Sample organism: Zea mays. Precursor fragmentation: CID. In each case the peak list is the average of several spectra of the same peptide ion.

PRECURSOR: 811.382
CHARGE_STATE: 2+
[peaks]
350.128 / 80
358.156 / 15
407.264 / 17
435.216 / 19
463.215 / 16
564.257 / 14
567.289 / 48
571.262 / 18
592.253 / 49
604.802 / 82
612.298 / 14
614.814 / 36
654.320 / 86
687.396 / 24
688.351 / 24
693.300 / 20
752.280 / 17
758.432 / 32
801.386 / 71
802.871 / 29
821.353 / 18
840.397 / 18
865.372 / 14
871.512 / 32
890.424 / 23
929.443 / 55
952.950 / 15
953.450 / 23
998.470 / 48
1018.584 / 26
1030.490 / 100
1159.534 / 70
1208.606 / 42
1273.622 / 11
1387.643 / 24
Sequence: YADLETQFSC[Carbamidomethyl]FLK
Est. probability: 99%
PTMs: carbamidomethylation on C10
Elemental formula: C74H108N16O23S
Monoisotopic mass: 1620.7494 Da
Bond coverage: 9 of 12
Residues the ladder does not order: Y1-A2, F11-K13
Annotation: 350.128 (b3+), 358.156 (int. DLE), 407.264 (y3+), 435.216 (a4+), 463.215 (b4+), 564.257 (a5+), 567.289 (y4+), 571.262 (y9-H2O++), 592.253 (b5+), 654.320 (y5+), 693.300 (b6+), 801.386 (y6+), 821.353 (b7+), 929.443 (y7+), 1030.490 (y8+), 1159.534 (y9+), 1387.643 (y11+)